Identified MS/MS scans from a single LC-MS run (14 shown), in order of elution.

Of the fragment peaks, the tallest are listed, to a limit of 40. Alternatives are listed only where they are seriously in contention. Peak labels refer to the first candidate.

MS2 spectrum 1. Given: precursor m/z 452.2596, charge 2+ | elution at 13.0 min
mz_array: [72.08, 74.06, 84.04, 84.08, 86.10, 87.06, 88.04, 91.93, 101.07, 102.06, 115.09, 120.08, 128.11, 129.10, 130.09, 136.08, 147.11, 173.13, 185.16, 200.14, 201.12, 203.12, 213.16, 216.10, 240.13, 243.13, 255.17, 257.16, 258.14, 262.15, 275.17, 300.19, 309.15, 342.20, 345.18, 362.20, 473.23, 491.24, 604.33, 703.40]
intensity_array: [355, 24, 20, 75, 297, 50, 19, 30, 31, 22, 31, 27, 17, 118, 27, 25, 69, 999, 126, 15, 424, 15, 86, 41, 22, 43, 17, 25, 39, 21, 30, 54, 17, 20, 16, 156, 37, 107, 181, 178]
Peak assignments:
y1+	147.11
y2+	275.17
y3+	362.20
y4+	491.24
y5+	604.33
y6+	703.40
b2+	201.12
b3+	300.19
y1-H2O+	129.10
y1-NH3+	130.09
y2-H2O+	257.16
y2-NH3+	258.14
y3-NH3+	345.18
y4-H2O+	473.23
a2+	173.13
int(LV-CO)	185.16
int(LV)	213.16
int(SQ)	216.10
int(LE)	243.13
int(VLE)	342.20
V immonium	72.08
E-H2O immonium	84.04
K-NH3 immonium	84.08
L/I immonium	86.10
Q immonium	101.07
E immonium	102.06
Ranking:
#1 SLVLESQK - high
Modified residues: none | Precursor neutral mass: 902.505 Da

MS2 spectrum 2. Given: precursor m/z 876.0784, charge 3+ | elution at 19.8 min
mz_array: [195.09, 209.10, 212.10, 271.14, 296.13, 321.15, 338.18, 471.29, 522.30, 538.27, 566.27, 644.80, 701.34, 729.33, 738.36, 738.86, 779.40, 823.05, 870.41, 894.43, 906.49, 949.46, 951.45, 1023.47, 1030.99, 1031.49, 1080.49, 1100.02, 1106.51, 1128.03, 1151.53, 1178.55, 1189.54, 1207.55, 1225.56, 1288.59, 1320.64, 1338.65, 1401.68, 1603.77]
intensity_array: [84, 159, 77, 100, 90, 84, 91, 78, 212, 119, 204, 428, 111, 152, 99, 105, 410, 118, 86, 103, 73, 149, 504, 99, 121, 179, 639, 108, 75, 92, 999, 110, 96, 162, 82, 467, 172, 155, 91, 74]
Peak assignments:
y2+	338.18
y4+	522.30
y6+	779.40
y7+	894.43
y8+	951.45
y9+	1080.49
y10+	1151.53
y11+	1288.59
y11++	644.80
y12+	1401.68
y12++	701.34
y14+	1603.77
y16++	949.46
y17++	1030.99
y19++	1128.03
y20++	1178.55
b3+	271.14
b6+	566.27
b7+	729.33
b9+	1023.47
b11+	1225.56
b12+	1338.65
b13++	738.36
y2-NH3+	321.15
b10-H2O+	1106.51
b11-H2O+	1207.55
b12-H2O+	1320.64
a6+	538.27
p-NH3+++	870.41
int(GH)	195.09
int(HA)	209.10
int(TGH)	296.13
b13++ isotope	738.86
y17++ isotope	1031.49
Ranking:
#1 AAQTGHYFFTTLHAEGDQEAIYR - high
Modified residues: none | Precursor neutral mass: 2625.213 Da

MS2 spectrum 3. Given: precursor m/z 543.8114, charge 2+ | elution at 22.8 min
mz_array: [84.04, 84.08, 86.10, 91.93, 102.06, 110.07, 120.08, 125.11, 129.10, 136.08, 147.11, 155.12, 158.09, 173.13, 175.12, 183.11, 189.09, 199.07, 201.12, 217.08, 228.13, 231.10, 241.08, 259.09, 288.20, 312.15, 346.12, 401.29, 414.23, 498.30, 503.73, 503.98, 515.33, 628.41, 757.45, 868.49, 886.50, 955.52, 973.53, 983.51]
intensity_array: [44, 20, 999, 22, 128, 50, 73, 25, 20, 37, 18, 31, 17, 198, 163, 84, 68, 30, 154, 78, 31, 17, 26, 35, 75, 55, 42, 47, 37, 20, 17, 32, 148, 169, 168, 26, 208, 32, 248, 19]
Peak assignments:
y1+	175.12
y2+	288.20
y3+	401.29
y4+	515.33
y5+	628.41
y6+	757.45
y7+	886.50
y8+	973.53
b2+	201.12
y1-NH3+	158.09
y4-NH3+	498.30
y7-H2O+	868.49
y8-H2O+	955.52
b2-H2O+	183.11
b3-H2O+	312.15
a2+	173.13
int(SE-CO)	189.09
int(SE-H2O)	199.07
int(SE)	217.08
int(LN)	228.13
int(EE-CO)	231.10
int(EE-H2O)	241.08
int(EE)	259.09
int(SEE)	346.12
E-H2O immonium	84.04
L/I immonium	86.10
E immonium	102.06
Ranking:
#1 LSEELNLLR - high
Modified residues: none | Precursor neutral mass: 1085.608 Da

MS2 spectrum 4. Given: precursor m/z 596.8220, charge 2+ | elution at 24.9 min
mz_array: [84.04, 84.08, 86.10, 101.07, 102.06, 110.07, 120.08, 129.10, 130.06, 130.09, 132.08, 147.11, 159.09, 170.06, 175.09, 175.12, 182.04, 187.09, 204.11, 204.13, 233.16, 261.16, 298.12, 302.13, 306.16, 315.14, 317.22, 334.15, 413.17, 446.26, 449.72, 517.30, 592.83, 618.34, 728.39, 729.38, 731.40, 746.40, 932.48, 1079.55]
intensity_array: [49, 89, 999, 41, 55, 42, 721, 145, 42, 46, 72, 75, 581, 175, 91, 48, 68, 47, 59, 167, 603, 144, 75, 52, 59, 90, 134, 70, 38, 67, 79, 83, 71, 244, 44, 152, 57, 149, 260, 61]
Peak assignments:
y1+	147.11
y2+	204.13
y3+	317.22
y4+	446.26
y5+	517.30
y6+	618.34
y7+	746.40
y8+	932.48
y9+	1079.55
b2+	261.16
y1-H2O+	129.10
y1-NH3+	130.09
y7-H2O+	728.39
b6-H2O+	729.38
a2+	233.16
int(TAE)	302.13
int(FW-CO)	306.16
int(WQ)	315.14
int(FW)	334.15
E-H2O immonium	84.04
K-NH3 immonium	84.08
L/I immonium	86.10
Q immonium	101.07
E immonium	102.06
F immonium	120.08
W immonium	159.09
Ranking:
#1 IFWQTAELGK - high
Modified residues: none | Precursor neutral mass: 1191.629 Da

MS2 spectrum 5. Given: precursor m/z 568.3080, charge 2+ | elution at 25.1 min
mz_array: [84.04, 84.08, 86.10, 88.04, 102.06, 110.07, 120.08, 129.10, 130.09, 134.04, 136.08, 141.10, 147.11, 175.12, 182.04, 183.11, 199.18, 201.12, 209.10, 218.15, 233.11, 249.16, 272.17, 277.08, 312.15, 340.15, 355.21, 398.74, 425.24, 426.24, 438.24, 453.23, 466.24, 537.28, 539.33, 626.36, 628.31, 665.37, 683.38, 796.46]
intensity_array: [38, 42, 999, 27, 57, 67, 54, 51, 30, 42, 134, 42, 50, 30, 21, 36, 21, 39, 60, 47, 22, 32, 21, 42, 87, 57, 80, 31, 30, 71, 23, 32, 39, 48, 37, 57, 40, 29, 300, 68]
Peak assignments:
y1+	147.11
y2+	218.15
y3+	355.21
y4+	426.24
y5+	539.33
y6+	626.36
y7+	683.38
y8+	796.46
y8++	398.74
b3+	340.15
b4+	453.23
y1-H2O+	129.10
y1-NH3+	130.09
y2-NH3+	201.12
y7-H2O+	665.37
a1+	84.04
a3+	312.15
a4+	425.24
int(AH)	209.10
K-NH3 immonium	84.08
L/I immonium	86.10
D immonium	88.04
H immonium	110.07
Ranking:
#1 (-17.03)-QDILGSIAHAK - high
Modified residues: cyclisation to pyroglutamate on the N-terminus | Precursor neutral mass: 1134.601 Da

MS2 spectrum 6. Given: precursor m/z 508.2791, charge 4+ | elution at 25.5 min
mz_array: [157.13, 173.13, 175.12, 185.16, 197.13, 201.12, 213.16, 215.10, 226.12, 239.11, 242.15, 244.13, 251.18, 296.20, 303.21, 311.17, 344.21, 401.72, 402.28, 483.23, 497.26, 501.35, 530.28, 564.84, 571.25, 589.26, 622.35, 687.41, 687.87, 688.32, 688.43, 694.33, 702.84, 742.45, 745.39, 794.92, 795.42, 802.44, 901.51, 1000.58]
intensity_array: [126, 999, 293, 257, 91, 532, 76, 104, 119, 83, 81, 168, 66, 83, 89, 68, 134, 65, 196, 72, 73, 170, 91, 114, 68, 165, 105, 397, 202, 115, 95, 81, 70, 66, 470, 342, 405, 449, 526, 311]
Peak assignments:
y1+	175.12
y2+	303.21
y3+	402.28
y4+	501.35
y4++	251.18
y6+	687.41
y6++	344.21
y7+	802.44
y7++	401.72
y8+	901.51
y9+	1000.58
y10++	564.84
y11++	622.35
y12++	687.87
y13++	745.39
y13+++	497.26
y14++	794.92
y14+++	530.28
b3+	242.15
b4-H2O+	311.17
int(LS-CO)	173.13
int(LV-CO)	185.16
int(LS)	201.12
int(LV)	213.16
int(VD)	215.10
int(DK)	244.13
y14++ isotope	795.42
Ranking:
#1 GALSLVDMDKVVDGEVVKR - high
Modified residues: none | Precursor neutral mass: 2029.087 Da

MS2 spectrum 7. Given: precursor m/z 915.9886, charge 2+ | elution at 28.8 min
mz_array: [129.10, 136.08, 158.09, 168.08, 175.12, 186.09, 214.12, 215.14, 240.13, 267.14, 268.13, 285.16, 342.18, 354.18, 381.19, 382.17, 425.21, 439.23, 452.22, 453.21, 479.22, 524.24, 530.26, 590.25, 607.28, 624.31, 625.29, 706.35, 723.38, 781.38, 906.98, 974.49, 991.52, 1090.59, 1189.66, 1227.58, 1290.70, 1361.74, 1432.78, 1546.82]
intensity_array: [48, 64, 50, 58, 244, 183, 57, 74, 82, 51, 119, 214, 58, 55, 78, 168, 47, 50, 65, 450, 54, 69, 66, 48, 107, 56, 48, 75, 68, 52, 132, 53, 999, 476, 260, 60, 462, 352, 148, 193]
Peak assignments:
y1+	175.12
y6+	781.38
y8+	991.52
y9+	1090.59
y10+	1189.66
y11+	1290.70
y12+	1361.74
y13+	1432.78
y14+	1546.82
b2+	186.09
b3+	285.16
y8-NH3+	974.49
b2-H2O+	168.08
b3-H2O+	267.14
b3-NH3+	268.13
b4-H2O+	381.19
b4-NH3+	382.17
b5-H2O+	452.22
b5-NH3+	453.21
b6-NH3+	524.24
b7-H2O+	624.31
b7-NH3+	625.29
b8-H2O+	723.38
a2+	158.09
p-H2O++	906.98
int(VN)	214.12
int(GVNA)	342.18
Y immonium	136.08
Ranking:
#1 QGVNAATVVPLYQSIDR - high
Modified residues: none | Precursor neutral mass: 1829.963 Da

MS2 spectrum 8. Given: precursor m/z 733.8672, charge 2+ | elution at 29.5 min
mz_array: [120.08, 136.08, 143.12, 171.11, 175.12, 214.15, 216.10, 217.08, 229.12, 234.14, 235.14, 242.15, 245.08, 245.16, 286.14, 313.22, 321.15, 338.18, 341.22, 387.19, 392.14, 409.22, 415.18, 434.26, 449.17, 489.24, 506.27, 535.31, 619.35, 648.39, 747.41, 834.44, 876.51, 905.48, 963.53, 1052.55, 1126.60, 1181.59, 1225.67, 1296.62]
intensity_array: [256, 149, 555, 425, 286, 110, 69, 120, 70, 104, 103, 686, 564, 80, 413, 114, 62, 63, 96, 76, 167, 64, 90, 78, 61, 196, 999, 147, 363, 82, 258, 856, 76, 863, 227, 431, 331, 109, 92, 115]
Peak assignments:
y1+	175.12
y2+	338.18
y3+	409.22
y4+	506.27
y5+	619.35
y6+	747.41
y7+	834.44
y8+	905.48
y9+	1052.55
y10+	1181.59
y11+	1296.62
b2+	171.11
b3+	286.14
b4+	415.18
y2-NH3+	321.15
y4-NH3+	489.24
a2+	143.12
a4+	387.19
int(QL-CO)	214.15
int(SQ)	216.10
int(DE-CO)	217.08
int(LD)	229.12
int(QL)	242.15
int(DE)	245.08
int(DEF)	392.14
F immonium	120.08
Y immonium	136.08
Ranking:
#1 GLDEFASQLPAYR - high
Modified residues: none | Precursor neutral mass: 1465.720 Da

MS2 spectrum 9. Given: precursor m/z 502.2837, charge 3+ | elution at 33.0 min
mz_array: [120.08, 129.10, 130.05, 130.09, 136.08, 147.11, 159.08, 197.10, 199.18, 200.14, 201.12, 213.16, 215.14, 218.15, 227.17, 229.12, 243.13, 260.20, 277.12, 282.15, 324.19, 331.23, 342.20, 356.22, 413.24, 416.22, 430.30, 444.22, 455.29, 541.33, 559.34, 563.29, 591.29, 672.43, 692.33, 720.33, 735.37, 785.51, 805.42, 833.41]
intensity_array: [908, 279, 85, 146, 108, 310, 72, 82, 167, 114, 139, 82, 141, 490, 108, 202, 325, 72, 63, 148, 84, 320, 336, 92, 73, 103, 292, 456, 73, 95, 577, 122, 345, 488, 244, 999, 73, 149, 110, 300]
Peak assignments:
y1+	147.11
y2+	218.15
y3+	331.23
y4+	430.30
y5+	559.34
y6+	672.43
y7+	785.51
b4+	444.22
b5+	591.29
b6+	720.33
b7+	833.41
y1-H2O+	129.10
y1-NH3+	130.09
y2-H2O+	200.14
y2-NH3+	201.12
y5-H2O+	541.33
b2-NH3+	197.10
a4+	416.22
a5+	563.29
a6+	692.33
a7+	805.42
int(LL-CO)	199.18
int(VL)	213.16
int(EL-CO)	215.14
int(LL)	227.17
int(EV)	229.12
int(EL)	243.13
int(EF)	277.12
int(LEV-H2O)	324.19
int(LEV)	342.20
int(ELL)	356.22
int(EVLA)	413.24
int(LLEV)	455.29
F immonium	120.08
Ranking:
#1 GRTEFELLEVLAK - high
Modified residues: none | Precursor neutral mass: 1503.829 Da

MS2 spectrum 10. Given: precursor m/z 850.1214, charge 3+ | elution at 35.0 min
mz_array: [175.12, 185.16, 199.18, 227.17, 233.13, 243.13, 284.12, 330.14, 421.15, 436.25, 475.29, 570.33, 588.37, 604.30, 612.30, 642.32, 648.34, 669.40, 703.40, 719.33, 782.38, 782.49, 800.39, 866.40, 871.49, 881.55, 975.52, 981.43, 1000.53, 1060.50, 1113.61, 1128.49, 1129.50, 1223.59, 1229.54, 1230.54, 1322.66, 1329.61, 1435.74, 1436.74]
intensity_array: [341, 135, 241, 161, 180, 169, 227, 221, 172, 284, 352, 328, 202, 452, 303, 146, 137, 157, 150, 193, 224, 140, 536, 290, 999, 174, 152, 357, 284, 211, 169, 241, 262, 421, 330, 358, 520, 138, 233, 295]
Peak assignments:
y4+	475.29
y5+	588.37
y6+	703.40
y8+	871.49
y8++	436.25
y9+	1000.53
y10+	1113.61
b12+	1223.59
b12++	612.30
b13+	1322.66
b14+	1435.74
int(PAD)	284.12
b14+ isotope	1436.74
Ranking:
#1 VALETLEHGTDGVLIEPADISQIK - fairly high
Modified residues: none | Precursor neutral mass: 2547.342 Da
Probable co-eluting peptide: RQDEIGTPYC(+57.02)VTFDFDSLNDR (3+, m/z 850.05): y1+ 175.12, y5+ 604.30, b5+ 642.32, y6+ 719.33, b7+ 800.39, y7+ 866.40, y8+ 981.43, b9+ 1060.50, y9+ 1128.49, y10+ 1229.54

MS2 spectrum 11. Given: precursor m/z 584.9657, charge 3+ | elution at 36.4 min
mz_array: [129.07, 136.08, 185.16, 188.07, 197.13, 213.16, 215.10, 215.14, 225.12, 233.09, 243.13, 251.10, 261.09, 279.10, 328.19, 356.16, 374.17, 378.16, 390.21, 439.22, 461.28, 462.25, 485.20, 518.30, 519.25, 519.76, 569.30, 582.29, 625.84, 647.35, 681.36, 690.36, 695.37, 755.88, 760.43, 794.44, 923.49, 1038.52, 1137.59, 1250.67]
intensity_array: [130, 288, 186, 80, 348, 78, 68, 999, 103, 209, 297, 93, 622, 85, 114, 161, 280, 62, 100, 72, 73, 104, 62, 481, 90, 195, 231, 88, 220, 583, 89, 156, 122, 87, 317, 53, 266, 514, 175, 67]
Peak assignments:
y4+	461.28
y5+	518.30
y6+	647.35
y7+	760.43
y8+	923.49
y8++	462.25
y9+	1038.52
y9++	519.76
y10+	1137.59
y10++	569.30
y11+	1250.67
y11++	625.84
y12++	690.36
y13++	755.88
b2+	243.13
b3+	374.17
y12-H2O++	681.36
b2-H2O+	225.12
b3-H2O+	356.16
b4-H2O+	485.20
a2+	215.14
int(LV-CO)	185.16
int(LV)	213.16
int(VD)	215.10
int(ME-CO)	233.09
int(DY-CO)	251.10
int(ME)	261.09
int(DY)	279.10
int(LVD)	328.19
int(VDY)	378.16
Y immonium	136.08
Ranking:
#1 EIMELVDYLEGGTRK - high
Modified residues: none | Precursor neutral mass: 1751.875 Da

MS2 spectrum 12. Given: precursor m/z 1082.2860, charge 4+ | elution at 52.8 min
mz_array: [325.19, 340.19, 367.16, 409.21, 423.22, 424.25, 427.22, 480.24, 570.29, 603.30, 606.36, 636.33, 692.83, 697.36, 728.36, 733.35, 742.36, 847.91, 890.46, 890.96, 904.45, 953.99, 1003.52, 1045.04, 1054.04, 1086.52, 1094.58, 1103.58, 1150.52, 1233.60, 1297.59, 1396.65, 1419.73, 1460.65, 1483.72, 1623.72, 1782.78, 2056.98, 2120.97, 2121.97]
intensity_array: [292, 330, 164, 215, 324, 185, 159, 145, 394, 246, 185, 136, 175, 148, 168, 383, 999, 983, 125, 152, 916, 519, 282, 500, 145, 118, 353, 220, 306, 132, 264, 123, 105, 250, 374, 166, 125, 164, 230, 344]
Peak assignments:
y3+	423.22
y4+	570.29
y9+	1150.52
y10+	1297.59
y11+	1460.65
y12+	1623.72
y17+	2120.97
b7+	733.35
b14++	692.83
b15+	1483.72
b15++	742.36
b17++	847.91
b18++	904.45
b18+++	603.30
b19++	953.99
b19+++	636.33
b20++	1003.52
b21++	1054.04
b22++	1103.58
y9-CH4SO+	1086.52
y10-CH4SO+	1233.60
y11-CH4SO+	1396.65
y17-CH4SO+	2056.98
b15-CH4SO+	1419.73
b21-H2O++	1045.04
b22-H2O++	1094.58
int(PNL)	325.19
int(PEL)	340.19
int(VPNL)	424.25
int(TVPE)	427.22
y17+ isotope	2121.97
Ranking:
#1 KAM(+15.99)EGTVLAHTDGGVPNLVVTVPELSAYYFGNM(+15.99)VYFFEK - fairly high
Modified residues: oxidation on M3 and oxidation on M33 | Precursor neutral mass: 4325.115 Da

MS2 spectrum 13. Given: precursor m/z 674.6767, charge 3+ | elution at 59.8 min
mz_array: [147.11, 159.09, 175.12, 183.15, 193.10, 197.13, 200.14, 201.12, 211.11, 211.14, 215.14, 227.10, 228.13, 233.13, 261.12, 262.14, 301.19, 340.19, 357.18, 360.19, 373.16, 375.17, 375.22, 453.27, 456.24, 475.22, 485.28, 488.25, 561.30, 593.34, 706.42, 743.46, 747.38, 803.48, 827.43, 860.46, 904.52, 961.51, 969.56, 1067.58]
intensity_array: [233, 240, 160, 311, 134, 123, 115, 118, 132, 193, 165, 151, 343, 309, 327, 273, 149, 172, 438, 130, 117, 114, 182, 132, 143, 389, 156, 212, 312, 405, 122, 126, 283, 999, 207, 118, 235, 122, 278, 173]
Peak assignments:
y1+	147.11
y2+	262.14
y3+	375.22
y4+	561.30
y5+	747.38
y6+	860.46
y7+	961.51
b2+	228.13
b3+	357.18
b4+	456.24
b2-NH3+	211.11
a2+	200.14
int(VPY)	360.19
int(PYVD)	475.22
W immonium	159.09
Ranking:
#1 LNEVPYVDMTLWWLDK - fairly high
Modified residues: none | Precursor neutral mass: 2021.008 Da

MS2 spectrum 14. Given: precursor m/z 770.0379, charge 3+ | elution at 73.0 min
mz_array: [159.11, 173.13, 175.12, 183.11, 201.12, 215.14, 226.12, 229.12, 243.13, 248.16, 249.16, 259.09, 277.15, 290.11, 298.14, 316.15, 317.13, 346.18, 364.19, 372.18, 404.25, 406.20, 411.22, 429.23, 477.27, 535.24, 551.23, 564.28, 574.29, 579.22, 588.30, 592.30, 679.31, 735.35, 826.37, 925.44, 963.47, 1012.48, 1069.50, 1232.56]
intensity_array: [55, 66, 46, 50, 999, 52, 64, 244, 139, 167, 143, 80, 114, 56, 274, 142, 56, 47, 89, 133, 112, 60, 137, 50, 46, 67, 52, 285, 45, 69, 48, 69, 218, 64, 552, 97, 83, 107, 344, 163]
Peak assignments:
y2+	248.16
y4+	404.25
y5+	564.28
y6+	679.31
y7+	826.37
y8+	925.44
y9+	1012.48
y10+	1069.50
y11+	1232.56
b2+	229.12
b3+	316.15
b4+	429.23
b5+	592.30
b8+	963.47
b3-H2O+	298.14
b4-H2O+	411.22
b5-H2O+	574.29
a2+	201.12
int(LE-CO)	215.14
int(LE)	243.13
int(LY-CO)	249.16
int(EE)	259.09
int(LY)	277.15
int(C(+57.02)GV)	317.13
int(SLY-H2O)	346.18
int(SLY)	364.19
int(LEE)	372.18
int(YLE)	406.20
int(ISLY)	477.27
int(YLEE)	535.24
Ranking:
#1 DISLYLEELYGSVFDC(+57.02)GVTK - high
Modified residues: carbamidomethylation on C16 | Precursor neutral mass: 2307.092 Da

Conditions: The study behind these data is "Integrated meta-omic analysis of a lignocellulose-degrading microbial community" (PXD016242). Conditions of this sample: organism: SEM1b microbial consortium (Ruminiclostridium thermocellum, Coprothermobacter proteolyticus, Methanothermobacter thermautotrophicus and others); material: cells from culture; medium: spruce cellulose medium; time: 18 h. Digestion of the proteins employed trypsin. Acquired on Q Exactive with HCD.